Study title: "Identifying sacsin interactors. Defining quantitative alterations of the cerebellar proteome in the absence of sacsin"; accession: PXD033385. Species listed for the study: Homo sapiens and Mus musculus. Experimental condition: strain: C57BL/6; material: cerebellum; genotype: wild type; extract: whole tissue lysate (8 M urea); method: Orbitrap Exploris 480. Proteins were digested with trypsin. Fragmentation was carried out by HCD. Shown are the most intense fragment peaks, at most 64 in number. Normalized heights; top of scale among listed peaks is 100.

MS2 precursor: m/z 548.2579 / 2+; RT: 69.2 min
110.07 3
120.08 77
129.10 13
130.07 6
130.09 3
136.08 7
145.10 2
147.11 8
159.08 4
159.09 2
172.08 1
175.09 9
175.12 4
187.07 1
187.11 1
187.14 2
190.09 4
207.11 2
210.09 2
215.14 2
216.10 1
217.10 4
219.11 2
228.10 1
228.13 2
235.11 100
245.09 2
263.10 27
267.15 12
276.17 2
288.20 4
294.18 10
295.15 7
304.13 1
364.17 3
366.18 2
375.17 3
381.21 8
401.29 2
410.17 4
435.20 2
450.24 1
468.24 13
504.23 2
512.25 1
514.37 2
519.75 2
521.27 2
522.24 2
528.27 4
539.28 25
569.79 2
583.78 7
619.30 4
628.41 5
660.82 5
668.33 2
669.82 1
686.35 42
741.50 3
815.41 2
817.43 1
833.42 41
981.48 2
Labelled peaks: y1+ (147.11), y2+ (294.18), y3+ (381.21), y4+ (468.24), y5+ (539.28), y6+ (686.35), y7+ (833.42), b2+ (263.10), b3+ (410.17), y1-H2O+ (129.10), y1-NH3+ (130.09), y2-H2O+ (276.17), y4-H2O+ (450.24), y5-H2O+ (521.27), y6-H2O+ (668.33), y7-H2O+ (815.41), b2-H2O+ (245.09), a2+ (235.11), AS internal (159.08), FA internal (219.11), FF-CO internal (267.15), FF internal (295.15), FFA internal (366.18), imm. F (120.08)
Ranking:
1. DFFFASSFK, probability 0.99
Mods: none; Elemental formula: C55H70N10O14; Error: -5.5 ppm; Backbone bonds with an ion: 7 of 8; Precursor neutral mass: 1094.501 Da; Order not shown by the fragments: D1-F2